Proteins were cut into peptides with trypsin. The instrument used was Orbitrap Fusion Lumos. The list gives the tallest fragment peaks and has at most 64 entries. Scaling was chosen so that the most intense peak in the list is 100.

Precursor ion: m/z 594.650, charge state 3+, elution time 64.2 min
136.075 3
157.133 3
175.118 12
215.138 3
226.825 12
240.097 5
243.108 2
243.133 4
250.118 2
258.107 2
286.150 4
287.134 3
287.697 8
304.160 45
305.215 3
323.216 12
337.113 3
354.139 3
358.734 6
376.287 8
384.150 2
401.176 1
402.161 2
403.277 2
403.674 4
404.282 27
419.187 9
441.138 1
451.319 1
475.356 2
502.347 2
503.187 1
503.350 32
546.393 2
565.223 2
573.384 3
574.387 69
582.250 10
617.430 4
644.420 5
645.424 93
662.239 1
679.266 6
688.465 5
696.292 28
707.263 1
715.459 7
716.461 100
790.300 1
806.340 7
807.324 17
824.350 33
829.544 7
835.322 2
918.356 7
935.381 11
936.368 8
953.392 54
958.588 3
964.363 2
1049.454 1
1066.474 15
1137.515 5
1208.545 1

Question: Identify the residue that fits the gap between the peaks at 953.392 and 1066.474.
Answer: Delta = 113.082; match: leucine or isoleucine (L/I) (residue mass 113.084).

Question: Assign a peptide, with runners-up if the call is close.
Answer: (tmtpro)-VVAAAIEQNYDER, probability 99%

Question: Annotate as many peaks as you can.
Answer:
175.118,y1
304.160,y2
419.187,y3
582.250,y4
696.292,y5
824.350,y6
953.392,y7
1066.474,y8
1137.515,y9
1208.545,y10
404.282,b1
503.350,b2
574.387,b3
645.424,b4
716.461,b5
829.544,b6
958.588,b7
286.150,y2-18
287.134,y2-17
401.176,y3-18
402.161,y3-17
565.223,y4-17
679.266,y5-17
806.340,y6-18
807.324,y6-17
403.674,y6-18^2
935.381,y7-18
936.368,y7-17
1049.454,y8-17
376.287,a1
475.356,a2
546.393,a3
617.430,a4
688.465,a5
215.138,internal IE-28
240.097,internal EQ-18
243.108,internal QN
243.133,internal IE
258.107,internal EQ
136.075,Y immonium
305.215,cleaved tag

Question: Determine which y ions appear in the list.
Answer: y1, y2, y3, y4, y5, y6, y7, y8, y9 and y10.

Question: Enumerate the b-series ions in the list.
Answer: b1, b2, b3, b4, b5, b6 and b7.

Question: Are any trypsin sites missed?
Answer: None were missed.

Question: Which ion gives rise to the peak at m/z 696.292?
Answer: Peak m/z 696.292 -> y5: the last 5 residues (NYDER), charge 1+.